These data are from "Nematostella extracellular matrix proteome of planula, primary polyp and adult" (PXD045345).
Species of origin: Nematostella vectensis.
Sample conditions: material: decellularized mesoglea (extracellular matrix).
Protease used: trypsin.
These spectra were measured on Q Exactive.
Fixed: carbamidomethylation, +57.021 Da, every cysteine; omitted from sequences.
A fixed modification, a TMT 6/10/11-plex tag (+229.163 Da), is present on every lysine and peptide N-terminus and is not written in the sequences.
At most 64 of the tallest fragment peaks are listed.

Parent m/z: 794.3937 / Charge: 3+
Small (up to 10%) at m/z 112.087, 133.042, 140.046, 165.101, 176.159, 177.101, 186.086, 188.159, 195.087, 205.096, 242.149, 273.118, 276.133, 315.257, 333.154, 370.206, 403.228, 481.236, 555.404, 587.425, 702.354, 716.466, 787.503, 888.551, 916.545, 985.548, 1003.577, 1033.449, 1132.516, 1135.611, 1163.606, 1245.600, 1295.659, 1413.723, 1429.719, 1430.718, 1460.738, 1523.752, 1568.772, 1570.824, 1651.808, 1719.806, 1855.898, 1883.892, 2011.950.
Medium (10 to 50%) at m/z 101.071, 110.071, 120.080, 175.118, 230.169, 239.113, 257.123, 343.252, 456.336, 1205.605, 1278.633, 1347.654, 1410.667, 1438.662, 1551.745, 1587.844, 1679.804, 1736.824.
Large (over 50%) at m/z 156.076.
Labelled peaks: 156.08 y1+ +H; 257.12 y2+ +T; 370.21 y3+ +L; 702.35 y6+ +GFQ; 587.43 b1+ +K; 716.47 b2+ +E; 787.50 b3+ +A; 916.55 b4+ +E; 1003.58 b5+ +S; 1163.61 b6+ +C; 1278.63 b7+ +D; 1438.66 b8+ +C; 1551.75 b9+ +I; 1679.80 b10+ +Q; 1736.82 b11+ +G; 1883.89 b12+ +F; 2011.95 b13+ +Q; 239.11 y2-H2O+; 481.24 y4-NH3+; 1719.81 b11-NH3+; 888.55 a4+; 1135.61 a6+; 1410.67 a8+; 1523.75 a9+; 1651.81 a10+; 1855.90 a12+; 177.10 int(GF-CO); 186.09 int(QG); 205.10 int(GF); 242.15 int(IQ); 276.13 int(FQ); 333.15 int(QGF); 101.07 imm Q; 110.07 imm H; 120.08 imm F; 133.04 imm C(cam); 230.17 cleaved tag
Possible identities:
- KEAESCDCIQGFQLTH: uncertain
- KEAESCDCLQGFQLTH: uncertain
The sequence fits with Ile and with Leu.
Measured neutral mass: 2380.159 Da